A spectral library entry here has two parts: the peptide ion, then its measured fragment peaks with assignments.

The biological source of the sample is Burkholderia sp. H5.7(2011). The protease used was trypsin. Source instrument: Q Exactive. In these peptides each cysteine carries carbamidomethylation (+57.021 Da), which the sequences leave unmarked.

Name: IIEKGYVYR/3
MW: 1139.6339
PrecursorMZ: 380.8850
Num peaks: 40
84.045 82 imm E-H2O
84.081 355 imm K-NH3
86.097 999 imm L/I
98.096 75
101.071 41
120.081 95
129.102 415
130.086 109
136.075 34 imm Y
143.118 88
147.112 158
173.128 515
175.118 121 y1
199.180 81 a2
201.124 124
207.871 91
215.138 73
240.133 80
260.197 77
279.157 36
300.156 128
303.683 33
338.181 70 y2
356.250 69
366.596 181
393.217 110 y6++
437.249 37 y3
444.318 30
448.734 103 y7-H2O++
478.333 69
498.832 36
499.337 91
514.274 33
559.344 187
577.306 40
600.312 32 y4
648.332 34
657.334 282 y5
659.417 33
785.422 117 y6
Certainty: almost certain, 99%

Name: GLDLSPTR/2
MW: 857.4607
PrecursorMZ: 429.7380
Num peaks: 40
60.056 32
70.066 82 imm P
72.081 44
84.081 170
86.097 979 imm L/I
129.102 270
130.086 225
143.118 999 a2
147.113 351
171.113 330 b2
173.127 53 internal-LS-CO
175.119 127 y1
185.056 36
201.123 133 internal-LS
229.118 78 internal-LD
256.093 46
260.197 84
274.103 33
286.139 249 b3
356.191 77 y3-NH3
359.203 121
373.219 230 y3
373.279 32
420.732 48 parent-H2O++
443.225 37 y4-NH3
460.251 486 y4
472.286 68
486.266 316
555.326 31 y5-H2O
571.359 88
573.335 332 y5
582.325 30
585.377 58
599.350 438
656.403 32
658.384 44
670.352 45 y6-H2O
684.439 180
688.362 575 y6
712.432 204
Certainty: almost certain, 98%

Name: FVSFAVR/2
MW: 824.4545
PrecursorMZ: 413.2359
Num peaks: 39
60.045 10 imm S
70.066 54
72.082 360 imm V
84.045 11
84.082 15
86.097 112
110.072 16
112.087 11 imm R-NH3
120.081 999 imm F
129.103 23
130.087 11
136.076 22
142.098 13
143.118 28 internal-AV-CO
157.134 15
158.093 33 y1-NH3
171.112 24 internal-AV
175.119 156 y1
187.109 12 internal-VS
207.113 48 internal-SF-CO
219.149 700 a2
235.108 50 internal-SF
247.144 98 b2
257.161 57 y2-NH3
274.187 22 y2
306.145 93 internal-SFA
316.167 11 b3-H2O
328.197 46 y3-NH3
334.177 11 b3
345.225 68 y3
377.219 11
405.213 18 internal-VSFA
492.294 77 y4
561.316 17 y5-H2O
562.302 24 y5-NH3
579.326 820 y5
589.310 15
660.390 15 y6-H2O
678.394 83 y6
Certainty: almost certain, 99%